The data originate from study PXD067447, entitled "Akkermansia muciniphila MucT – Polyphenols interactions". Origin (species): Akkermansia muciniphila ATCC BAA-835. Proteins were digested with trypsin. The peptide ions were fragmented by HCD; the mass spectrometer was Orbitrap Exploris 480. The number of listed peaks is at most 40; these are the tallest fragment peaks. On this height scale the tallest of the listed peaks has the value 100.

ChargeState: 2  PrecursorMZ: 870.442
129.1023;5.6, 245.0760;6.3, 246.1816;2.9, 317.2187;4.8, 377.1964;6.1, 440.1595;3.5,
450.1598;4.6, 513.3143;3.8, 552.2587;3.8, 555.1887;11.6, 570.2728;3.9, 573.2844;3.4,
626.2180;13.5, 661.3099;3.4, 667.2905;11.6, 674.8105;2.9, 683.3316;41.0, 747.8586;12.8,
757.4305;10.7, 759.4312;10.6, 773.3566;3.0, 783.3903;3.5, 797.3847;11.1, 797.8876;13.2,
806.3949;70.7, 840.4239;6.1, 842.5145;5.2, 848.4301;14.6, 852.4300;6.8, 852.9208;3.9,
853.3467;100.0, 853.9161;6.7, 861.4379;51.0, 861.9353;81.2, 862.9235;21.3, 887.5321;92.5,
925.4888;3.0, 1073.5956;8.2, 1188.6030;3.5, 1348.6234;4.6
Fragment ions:
129.1023	y1-H2O
245.0760	DE internal
246.1816	y2
513.3143	DKRL internal
552.2587	b4
667.2905	b5
674.8105	b11-NH3²⁺
683.3316	b11²⁺
747.8586	b12²⁺
759.4312	y6
797.3847	b13²⁺
797.8876	b13²⁺ iso1
853.3467	b7
861.4379	parent-H2O²⁺
861.9353	parent-NH3²⁺
887.5321	y7
1073.5956	y9
1188.6030	y10
1348.6234	b11-NH3
Suggested sequence: TMYRDADKRLDEVK (secure, 99%)
Modified residues: none
Formula: C73H122N22O25S
Monoisotopic mass: 1738.8672 Da
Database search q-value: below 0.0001
From protein: Exopolysaccharide biosynthesis polyprenyl glycosylphosphotransferase (Amuc_0968, B2UQR5)
Location: 316-329